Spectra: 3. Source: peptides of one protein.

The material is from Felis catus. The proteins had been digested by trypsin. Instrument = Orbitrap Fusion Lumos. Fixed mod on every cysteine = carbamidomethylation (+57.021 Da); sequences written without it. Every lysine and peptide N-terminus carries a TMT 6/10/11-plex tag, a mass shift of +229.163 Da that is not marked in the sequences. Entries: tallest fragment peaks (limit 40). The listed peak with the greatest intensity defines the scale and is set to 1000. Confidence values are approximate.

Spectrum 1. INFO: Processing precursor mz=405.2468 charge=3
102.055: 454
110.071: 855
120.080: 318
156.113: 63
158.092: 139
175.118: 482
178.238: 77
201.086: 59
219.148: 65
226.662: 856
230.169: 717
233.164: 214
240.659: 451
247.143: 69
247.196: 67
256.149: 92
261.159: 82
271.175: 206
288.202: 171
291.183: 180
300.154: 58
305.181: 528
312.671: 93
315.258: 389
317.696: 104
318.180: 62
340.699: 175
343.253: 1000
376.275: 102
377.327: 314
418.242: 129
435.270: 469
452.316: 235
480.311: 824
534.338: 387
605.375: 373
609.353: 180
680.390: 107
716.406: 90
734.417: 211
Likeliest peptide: LHEAVFLR (secure, 99%)
Peaks accounted for:
102.055	Imm-E
110.071	Imm-H
120.080	Imm-F
158.092	y1-NH3+
175.118	y1+
201.086	int(EA)
219.148	int(VF-CO)
230.169	cleaved tag
233.164	int(FL-CO)
240.659	b2++
247.143	int(VF)
261.159	int(FL)
271.175	y2-NH3+
288.202	y2+
300.154	int(EAV)
305.181	b3++
315.258	a1+
318.180	int(AVF)
340.699	b4++
343.253	b1+
418.242	y3-NH3+
435.270	y3+
452.316	a2+
480.311	b2+
534.338	y4+
605.375	y5+
609.353	b3+
680.390	b4+
716.406	y6-H2O+
734.417	y6+

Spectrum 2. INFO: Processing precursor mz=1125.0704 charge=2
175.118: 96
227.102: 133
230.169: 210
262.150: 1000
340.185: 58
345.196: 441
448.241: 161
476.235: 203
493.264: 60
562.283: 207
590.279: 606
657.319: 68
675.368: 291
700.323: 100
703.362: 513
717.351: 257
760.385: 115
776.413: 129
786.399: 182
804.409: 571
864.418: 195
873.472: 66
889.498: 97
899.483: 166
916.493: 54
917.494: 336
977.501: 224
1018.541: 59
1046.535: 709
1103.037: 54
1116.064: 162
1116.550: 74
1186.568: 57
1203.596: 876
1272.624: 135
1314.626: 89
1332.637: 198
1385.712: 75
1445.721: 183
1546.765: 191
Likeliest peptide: DMNLTLEPEIFPAATDSR (secure, 99%)
Peaks accounted for:
175.118	y1+
227.102	int(EP)
230.169	cleaved tag
262.150	y2+
340.185	int(LEP)
345.196	b1+
448.241	a2+
476.235	b2+
562.283	a3+
590.279	b3+
675.368	a4+
700.323	y7-NH3+
703.362	b4+
717.351	y7+
776.413	a5+
786.399	b5-H2O+
804.409	b5+
864.418	y8+
889.498	a6+
899.483	b6-H2O+
917.494	b6+
977.501	y9+
1018.541	a7+
1046.535	b7+
1116.064	parent-H2O++
1116.550	parent-NH3++
1186.568	y11-NH3+
1203.596	y11+
1272.624	b9+
1314.626	y12-H2O+
1332.637	y12+
1385.712	b10+
1445.721	y13+
1546.765	y14+

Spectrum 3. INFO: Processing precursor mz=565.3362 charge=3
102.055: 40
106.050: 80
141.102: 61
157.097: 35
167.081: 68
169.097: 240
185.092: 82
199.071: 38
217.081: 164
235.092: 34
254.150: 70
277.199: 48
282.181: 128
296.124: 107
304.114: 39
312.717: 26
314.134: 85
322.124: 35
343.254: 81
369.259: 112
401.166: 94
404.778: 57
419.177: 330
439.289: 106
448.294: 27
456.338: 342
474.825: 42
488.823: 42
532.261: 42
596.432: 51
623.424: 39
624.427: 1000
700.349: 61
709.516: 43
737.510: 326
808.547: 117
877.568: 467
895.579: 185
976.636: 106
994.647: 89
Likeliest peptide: LLPALASVPALPSES (secure, 99%)
Peaks accounted for:
102.055	Imm-E
106.050	y1+
141.102	int(PA-CO)
157.097	int(PS-CO)
167.081	int(PS-H2O)
169.097	int(PA)
185.092	int(PS)
217.081	y2-H2O+
235.092	y2+
282.181	int(LPA)
296.124	int(PSE-H2O)
304.114	y3-H2O+
314.134	int(PSE)
322.124	y3+
343.254	b1+
401.166	y4-H2O+
419.177	y4+
456.338	b2+
532.261	y5+
596.432	a4+
624.427	b4+
700.349	y7+
709.516	a5+
737.510	b5+
808.547	b6+
877.568	b7-H2O+
895.579	b7+
976.636	b8-H2O+
994.647	b8+

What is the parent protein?
N-acyl-aliphatic-L-amino acid amidohydrolase (GFUS, A0ABI8A0W7).

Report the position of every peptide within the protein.
DMNLTLEPEIFPAATDSR (383-400), LHEAVFLR (429-436), LLPALASVPALPSES (444-458).

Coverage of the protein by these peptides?
41 of the 458 residues, or 9%.